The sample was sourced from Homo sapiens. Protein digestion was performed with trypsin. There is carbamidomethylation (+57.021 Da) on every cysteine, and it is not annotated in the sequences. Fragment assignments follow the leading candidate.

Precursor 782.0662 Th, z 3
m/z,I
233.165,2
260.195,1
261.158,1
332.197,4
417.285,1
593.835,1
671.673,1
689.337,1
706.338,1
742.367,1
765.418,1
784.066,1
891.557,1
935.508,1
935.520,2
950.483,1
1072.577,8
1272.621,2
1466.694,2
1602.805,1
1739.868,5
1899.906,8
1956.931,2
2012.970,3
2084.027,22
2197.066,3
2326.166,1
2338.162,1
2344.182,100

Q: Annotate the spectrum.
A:
2344.182  precursor
2084.027  y(18)
1072.577  y(9)
1899.906  y(16)
1739.868  y(15)
332.197  b(3)
2197.066  y(19)
2012.970  y(17)
1956.931  b(17)
1466.694  b(13)
233.165  a(2)
935.520  y(8)
1272.621  b(11)
765.418  y(6)
261.158  b(2)
260.195  y(2)
742.367  b(6)
1602.805  y(14)

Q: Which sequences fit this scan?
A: FIALCHENSSLHGITFEQIK - 0.99

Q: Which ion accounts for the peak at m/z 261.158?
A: m/z 261.158 = b(2); the first 2 residues (FI), charge 1+.

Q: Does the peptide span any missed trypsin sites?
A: No missed sites.